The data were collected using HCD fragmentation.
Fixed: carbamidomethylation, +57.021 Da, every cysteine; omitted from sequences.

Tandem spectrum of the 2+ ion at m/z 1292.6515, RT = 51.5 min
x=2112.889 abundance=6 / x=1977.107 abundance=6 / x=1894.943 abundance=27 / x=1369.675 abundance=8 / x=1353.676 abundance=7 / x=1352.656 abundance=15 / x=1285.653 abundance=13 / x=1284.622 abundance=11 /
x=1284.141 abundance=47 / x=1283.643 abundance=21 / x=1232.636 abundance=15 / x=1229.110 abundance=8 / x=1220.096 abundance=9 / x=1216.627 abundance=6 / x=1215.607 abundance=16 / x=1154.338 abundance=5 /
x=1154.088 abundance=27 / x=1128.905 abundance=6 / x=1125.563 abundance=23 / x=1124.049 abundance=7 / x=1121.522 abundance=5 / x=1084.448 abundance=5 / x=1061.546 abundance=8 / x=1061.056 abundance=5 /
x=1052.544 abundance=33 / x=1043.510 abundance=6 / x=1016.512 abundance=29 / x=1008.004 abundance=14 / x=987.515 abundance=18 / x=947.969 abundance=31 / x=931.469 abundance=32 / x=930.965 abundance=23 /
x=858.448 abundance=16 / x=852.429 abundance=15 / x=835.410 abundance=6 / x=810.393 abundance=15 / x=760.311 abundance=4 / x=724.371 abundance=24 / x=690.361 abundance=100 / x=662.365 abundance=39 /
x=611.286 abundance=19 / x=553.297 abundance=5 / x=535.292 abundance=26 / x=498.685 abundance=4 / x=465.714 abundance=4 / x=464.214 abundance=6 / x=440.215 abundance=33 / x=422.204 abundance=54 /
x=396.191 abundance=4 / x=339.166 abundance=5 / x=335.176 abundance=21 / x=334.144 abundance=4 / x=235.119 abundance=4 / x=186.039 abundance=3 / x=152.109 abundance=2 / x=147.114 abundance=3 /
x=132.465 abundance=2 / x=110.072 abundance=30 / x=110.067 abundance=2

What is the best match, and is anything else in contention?
(pyro)-QNLTLHPASSSLHYSLQLFEGMK, very strong

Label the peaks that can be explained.
* 110.072 = Imm-H
* 147.114 = y1
* 235.119 = internal HP
* 335.176 = y3
* 339.166 = b3
* 422.204 = b4-H2O
* 440.215 = b4
* 464.214 = y4
* 535.292 = b5-H2O
* 553.297 = b5
* 611.286 = y5
* 662.365 = a6
* 690.361 = b6
* 724.371 = y6
* 810.393 = b15^2
* 835.410 = y7-NH3
* 852.429 = y7
* 858.448 = b8
* 930.965 = b17^2
* 931.469 = b17^2 M+1
* 947.969 = y17^2
* 987.515 = b18^2
* 1008.004 = y18-NH3^2
* 1016.512 = y18^2
* 1052.544 = y9
* 1061.056 = b19^2
* 1125.563 = b20^2
* 1154.088 = b21^2
* 1215.607 = y10
* 1232.636 = b12
* 1283.643 = prec-H2O^2
* 1284.141 = prec-NH3^2
* 1352.656 = y11
* 1369.675 = b13
* 1894.943 = y17

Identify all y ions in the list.
y1, y3, y4, y5, y6, y7, y9, y10, y11, y17 and y18.